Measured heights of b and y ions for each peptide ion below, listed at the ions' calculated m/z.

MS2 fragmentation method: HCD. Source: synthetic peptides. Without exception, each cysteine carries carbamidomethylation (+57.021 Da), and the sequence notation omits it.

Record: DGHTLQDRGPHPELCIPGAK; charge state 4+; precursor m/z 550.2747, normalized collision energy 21
147.11 5 y1
310.11 5 b3
372.22 6 y4
405.53 4 b11+++
477.92 4 y13+++
480.89 17 b13+++
492.76 100 y9++
518.59 7 b14+++
558.95 2 y15+++
571.93 5 b15+++
596.65 6 y16+++
607.79 78 b11++
630.33 15 y17+++
645.34 5 y6
676.01 3 y18+++
758.42 6 y7
857.39 3 b15++
913.93 2 b16++

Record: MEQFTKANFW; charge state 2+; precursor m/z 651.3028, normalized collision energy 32
205.10 100 y1
261.09 88 b2
352.17 42 y2
389.15 53 b3
466.21 4 y3
475.72 3 b8++
536.22 10 b4
537.25 5 y4
637.27 7 b5
665.34 31 y5
765.36 2 b6
766.39 46 y6
836.40 15 b7
913.46 45 y7
950.44 27 b8
1041.52 17 y8
1097.51 11 b9
1170.56 5 y9

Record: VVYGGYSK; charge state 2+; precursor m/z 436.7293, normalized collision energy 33
147.11 13 y1
199.14 26 b2
234.14 28 y2
337.66 2 y6++
397.21 8 y3
454.23 9 y4
511.25 31 y5
674.31 100 y6
773.38 15 y7

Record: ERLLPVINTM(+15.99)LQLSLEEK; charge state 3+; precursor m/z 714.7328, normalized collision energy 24
147.11 22 y1
276.16 26 y2
305.19 19 b5++
354.72 6 b6++
399.24 5 b3
405.20 28 y3
411.27 16 b7++
423.73 8 y7++
468.29 24 b8++
480.27 6 y8++
512.32 64 b4
518.28 21 y4
518.81 42 b9++
553.79 16 y9++
592.33 35 b10++
604.32 57 y10++
605.31 76 y5
609.37 5 b5
648.87 20 b11++
661.34 32 y11++
708.44 100 b6
712.90 39 b12++
717.88 20 y12++
718.40 83 y6
769.44 28 b13++
812.96 13 b14++
815.94 23 y14++
821.52 95 b7
846.46 72 y7
934.02 6 b16++
935.57 67 b8
959.54 71 y8
998.54 5 b17++
1036.61 12 b9
1106.58 35 y9
1183.65 12 b10
1207.62 28 y10
1296.73 6 b11
1321.67 28 y11

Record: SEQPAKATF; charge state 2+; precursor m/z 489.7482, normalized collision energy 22
166.09 16 y1
217.08 31 b2
267.13 5 y2
317.68 2 y6++
338.17 4 y3
345.14 33 b3
356.68 1 b7++
381.71 15 y7++
407.21 3 b8++
442.19 1 b4
446.23 1 y8++
466.27 3 y4
513.23 2 b5
537.30 3 y5
634.36 100 y6
641.33 1 b6
712.36 5 b7
762.41 13 y7
813.41 12 b8

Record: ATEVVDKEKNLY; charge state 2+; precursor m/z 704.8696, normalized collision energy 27
173.09 42 b2
182.08 14 y1
295.17 29 y2
302.13 98 b3
401.20 87 b4
409.21 7 y3
455.24 5 y7++
500.27 26 b5
500.77 8 b9++
504.77 11 y8++
537.30 20 y4
554.31 30 y9++
557.79 56 b10++
614.33 75 b11++
615.30 20 b6
618.83 37 y10++
666.35 16 y5
669.35 26 y11++
743.39 4 b7
794.44 36 y6
872.44 22 b8
909.47 86 y7
1000.53 34 b9
1008.54 100 y8
1107.60 36 y9
1114.57 17 b10
1227.66 2 b11
1236.65 22 y10

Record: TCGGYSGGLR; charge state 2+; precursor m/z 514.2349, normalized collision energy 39
175.12 61 y1
262.09 14 b2
402.25 12 y4
489.28 30 y5
652.34 15 y6
709.36 24 y7
766.38 100 y8
926.41 7 y9